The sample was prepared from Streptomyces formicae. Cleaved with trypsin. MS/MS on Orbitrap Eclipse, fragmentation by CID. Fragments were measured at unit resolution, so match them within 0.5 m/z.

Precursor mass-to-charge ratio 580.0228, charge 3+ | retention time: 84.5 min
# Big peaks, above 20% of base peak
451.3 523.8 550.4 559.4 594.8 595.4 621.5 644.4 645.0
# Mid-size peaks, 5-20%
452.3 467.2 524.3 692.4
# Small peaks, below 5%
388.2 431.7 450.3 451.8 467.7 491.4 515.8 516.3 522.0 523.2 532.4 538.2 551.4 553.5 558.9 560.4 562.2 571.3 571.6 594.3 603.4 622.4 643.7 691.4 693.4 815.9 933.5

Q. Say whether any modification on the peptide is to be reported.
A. Yes: a TMTpro tag on the N-terminus, carbamidomethylation on C2 and a TMTpro tag on K11.

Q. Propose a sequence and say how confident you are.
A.
1. [TMTpro]-VC[Carbamidomethyl]ALNALAAVK[TMTpro]	confident

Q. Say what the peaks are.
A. 451.3 -> y1, 550.4 -> y2, 621.5 -> y3, 692.4 -> y4, 933.5 -> b6, 467.2 -> b6^2+, 523.8 -> b7^2+, 559.4 -> b8^2+, 594.8 -> b9^2+, 644.4 -> b10^2+, 532.4 -> y2-H2O, 551.4 -> y2 M+1, 622.4 -> y3 M+1, 693.4 -> y4 M+1

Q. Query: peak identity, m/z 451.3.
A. The peak at m/z 451.3 is the ion y1, which here means the last residue (K), charge 1+.

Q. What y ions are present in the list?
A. y1, y2, y3 and y4.